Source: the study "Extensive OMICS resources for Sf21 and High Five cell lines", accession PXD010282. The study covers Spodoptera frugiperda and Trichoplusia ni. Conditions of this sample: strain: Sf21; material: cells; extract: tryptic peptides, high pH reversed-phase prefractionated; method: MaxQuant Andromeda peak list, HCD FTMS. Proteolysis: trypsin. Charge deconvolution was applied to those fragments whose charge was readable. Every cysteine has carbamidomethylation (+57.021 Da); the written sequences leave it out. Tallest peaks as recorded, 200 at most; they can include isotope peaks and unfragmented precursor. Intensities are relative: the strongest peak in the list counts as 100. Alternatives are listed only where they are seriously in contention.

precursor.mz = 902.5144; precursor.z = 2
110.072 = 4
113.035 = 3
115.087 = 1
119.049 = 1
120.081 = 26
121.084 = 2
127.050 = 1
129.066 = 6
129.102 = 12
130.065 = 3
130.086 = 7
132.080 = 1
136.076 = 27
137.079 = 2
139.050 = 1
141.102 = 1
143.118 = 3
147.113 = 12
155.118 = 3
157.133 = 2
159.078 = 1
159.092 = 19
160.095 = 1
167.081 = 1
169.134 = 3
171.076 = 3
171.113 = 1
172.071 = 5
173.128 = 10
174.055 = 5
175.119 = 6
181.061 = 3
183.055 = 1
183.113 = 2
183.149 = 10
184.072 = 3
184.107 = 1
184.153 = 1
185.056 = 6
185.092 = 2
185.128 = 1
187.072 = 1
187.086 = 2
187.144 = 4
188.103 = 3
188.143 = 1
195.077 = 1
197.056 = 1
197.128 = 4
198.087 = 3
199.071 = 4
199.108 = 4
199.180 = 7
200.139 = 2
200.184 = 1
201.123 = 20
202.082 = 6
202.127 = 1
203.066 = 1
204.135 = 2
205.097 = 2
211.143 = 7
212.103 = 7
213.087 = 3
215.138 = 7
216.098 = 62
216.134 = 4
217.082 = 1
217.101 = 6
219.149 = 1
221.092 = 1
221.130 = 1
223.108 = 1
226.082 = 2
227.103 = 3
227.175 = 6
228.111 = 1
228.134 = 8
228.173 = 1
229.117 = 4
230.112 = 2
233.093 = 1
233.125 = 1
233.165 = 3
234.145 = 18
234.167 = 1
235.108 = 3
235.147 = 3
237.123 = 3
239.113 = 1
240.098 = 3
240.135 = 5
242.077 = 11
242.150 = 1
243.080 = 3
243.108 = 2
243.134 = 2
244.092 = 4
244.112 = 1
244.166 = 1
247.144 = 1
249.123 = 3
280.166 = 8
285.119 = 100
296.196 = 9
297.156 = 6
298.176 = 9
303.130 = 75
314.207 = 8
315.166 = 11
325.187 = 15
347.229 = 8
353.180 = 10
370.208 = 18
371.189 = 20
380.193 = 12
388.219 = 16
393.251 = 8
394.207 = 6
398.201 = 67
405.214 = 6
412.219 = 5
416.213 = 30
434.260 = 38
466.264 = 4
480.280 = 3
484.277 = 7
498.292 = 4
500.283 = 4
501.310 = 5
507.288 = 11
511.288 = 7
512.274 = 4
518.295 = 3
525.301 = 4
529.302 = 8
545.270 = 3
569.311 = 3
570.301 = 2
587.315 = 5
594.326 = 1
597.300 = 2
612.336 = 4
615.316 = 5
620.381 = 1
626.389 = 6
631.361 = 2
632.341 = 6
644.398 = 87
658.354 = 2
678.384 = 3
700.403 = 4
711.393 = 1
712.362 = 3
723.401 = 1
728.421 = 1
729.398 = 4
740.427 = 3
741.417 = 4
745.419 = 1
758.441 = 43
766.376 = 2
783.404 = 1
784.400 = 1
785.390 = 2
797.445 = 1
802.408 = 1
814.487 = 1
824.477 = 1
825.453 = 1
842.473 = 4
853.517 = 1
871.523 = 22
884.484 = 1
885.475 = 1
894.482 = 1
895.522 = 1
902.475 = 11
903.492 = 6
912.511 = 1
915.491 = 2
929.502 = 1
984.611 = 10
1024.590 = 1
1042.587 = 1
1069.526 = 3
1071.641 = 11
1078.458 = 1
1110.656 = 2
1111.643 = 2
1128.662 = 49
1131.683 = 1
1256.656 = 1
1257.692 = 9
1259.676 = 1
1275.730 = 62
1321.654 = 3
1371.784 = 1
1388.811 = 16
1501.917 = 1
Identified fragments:
y1 147.113
y2 234.145
y3 347.229
y4 434.260
y6 644.398
y7 758.441
y8 871.523
y9 984.611
y10 1071.641
y11 1128.662
y12 1275.730
y13 1388.811
b2 216.098
b3 303.130
b4 416.213
b5 529.302
b12 1257.692
y1-H2O 129.102
y1-NH3 130.086
y2-H2O 216.134
y6-H2O 626.389
y7-H2O 740.427
y7-NH3 741.417
y8-H2O 853.517
y11-H2O 1110.656
y11-NH3 1111.643
y13-NH3 1371.784
b2-H2O 198.087
b2-NH3 199.071
b3-H2O 285.119
b4-H2O 398.201
b5-H2O 511.288
b5-NH3 512.274
b6-H2O 658.354
b8-H2O 802.408
b9-H2O 915.491
a2 188.103
a4 388.219
internal SL-CO 173.128
internal SL-H2O 183.113
internal PI-CO 183.149
internal NS-H2O 184.072
internal NP-CO 184.107
internal LI-CO 199.180
internal IN-CO 200.139
internal SL 201.123
internal NS 202.082
internal FG 205.097
internal PI 211.143
internal NP 212.103
internal LI 227.175
internal IN 228.134
internal PIS-H2O 280.166
internal SLI-H2O 296.196
internal NSL-H2O 297.156
internal PIS 298.176
internal SLI 314.207
internal NSL 315.166
internal INP 325.187
internal IFGS 405.214
internal NPIS 412.219
internal PISLS 498.292
Imm-F 120.081
Imm-F isotope 121.084
internal PI-CO isotope 184.153
internal LI-CO isotope 200.184
internal SL isotope 202.127
b2 isotope 217.101
y2 isotope 235.147
Proposed sequence: TNSLIFGSLINPISLSK [0.99]
Mods: none | Backbone bonds with an ion: 15 of 16 | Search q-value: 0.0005 | Neutral mass: 1803.014 Da | Order not fixed by the main ion series: T1-N2